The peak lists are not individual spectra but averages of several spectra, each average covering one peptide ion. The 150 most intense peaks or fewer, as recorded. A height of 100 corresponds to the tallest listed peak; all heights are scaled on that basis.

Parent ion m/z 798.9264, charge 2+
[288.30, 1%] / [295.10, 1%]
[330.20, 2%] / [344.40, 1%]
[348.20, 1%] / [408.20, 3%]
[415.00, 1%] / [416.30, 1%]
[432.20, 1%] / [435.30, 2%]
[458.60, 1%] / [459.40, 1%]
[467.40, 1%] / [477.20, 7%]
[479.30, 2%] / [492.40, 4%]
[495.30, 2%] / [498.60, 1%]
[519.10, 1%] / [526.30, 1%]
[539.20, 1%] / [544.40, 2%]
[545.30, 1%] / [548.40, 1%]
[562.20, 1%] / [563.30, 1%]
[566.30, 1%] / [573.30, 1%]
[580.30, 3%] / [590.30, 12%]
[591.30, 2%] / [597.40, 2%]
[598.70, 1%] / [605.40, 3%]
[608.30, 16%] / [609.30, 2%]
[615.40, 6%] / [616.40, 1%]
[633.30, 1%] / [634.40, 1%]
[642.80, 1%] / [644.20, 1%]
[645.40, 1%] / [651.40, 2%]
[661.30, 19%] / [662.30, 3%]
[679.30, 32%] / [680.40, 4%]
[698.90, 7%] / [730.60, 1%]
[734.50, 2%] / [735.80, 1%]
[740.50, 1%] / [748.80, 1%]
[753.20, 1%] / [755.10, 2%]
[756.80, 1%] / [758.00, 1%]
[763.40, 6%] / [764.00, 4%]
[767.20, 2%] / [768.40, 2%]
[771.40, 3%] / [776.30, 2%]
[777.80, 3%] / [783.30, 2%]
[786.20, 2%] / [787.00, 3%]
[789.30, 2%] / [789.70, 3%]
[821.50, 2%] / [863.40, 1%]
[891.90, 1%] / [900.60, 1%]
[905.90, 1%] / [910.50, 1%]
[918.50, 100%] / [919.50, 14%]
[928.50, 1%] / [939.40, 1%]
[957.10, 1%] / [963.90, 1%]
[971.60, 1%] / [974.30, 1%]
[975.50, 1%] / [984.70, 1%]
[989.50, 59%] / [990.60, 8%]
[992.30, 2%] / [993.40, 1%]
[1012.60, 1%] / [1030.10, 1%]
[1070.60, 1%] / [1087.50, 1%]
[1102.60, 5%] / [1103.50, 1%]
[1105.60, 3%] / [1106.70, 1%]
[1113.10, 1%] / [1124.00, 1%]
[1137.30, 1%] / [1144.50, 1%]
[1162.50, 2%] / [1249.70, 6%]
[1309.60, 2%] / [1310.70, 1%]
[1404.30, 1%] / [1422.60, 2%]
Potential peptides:
1) SLM[+15.9949]FLAPSELGFLR	0.99
Mods: oxidation on M3
Calculated mass: 1595.8382 Da
Explained intensity: 74%
Bond coverage: 11 of 13
Protein match: ATP-dependent RNA helicase has1 (has1, Q09916)
Fragment ions: y3+ at 435.30, y4+ at 492.40, y5+ at 605.40, y8+ at 918.50, y9+ at 989.50, y10+ at 1102.60, y11+ at 1249.70, y12++ at 698.90, b5+ at 608.30, b6+ at 679.30, b7+ at 776.30, b10+ at 1105.60, b11+ at 1162.50, b12+ at 1309.60, b13+ at 1422.60, b4-H2O+ at 477.20, b5-H2O+ at 590.30, b6-H2O+ at 661.30, a5+ at 580.30, a6+ at 651.40, b5-H2O+ iso1 at 591.30, b5+ iso1 at 609.30, b6+ iso1 at 680.40, y8+ iso1 at 919.50, y9+ iso1 at 990.60, y10+ iso1 at 1103.50, b10+ iso1 at 1106.70, b12+ iso1 at 1310.70

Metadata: Sample origin: Schizosaccharomyces pombe. Spectra were acquired by CID fragmentation. Fragment tolerance: 0.5 m/z.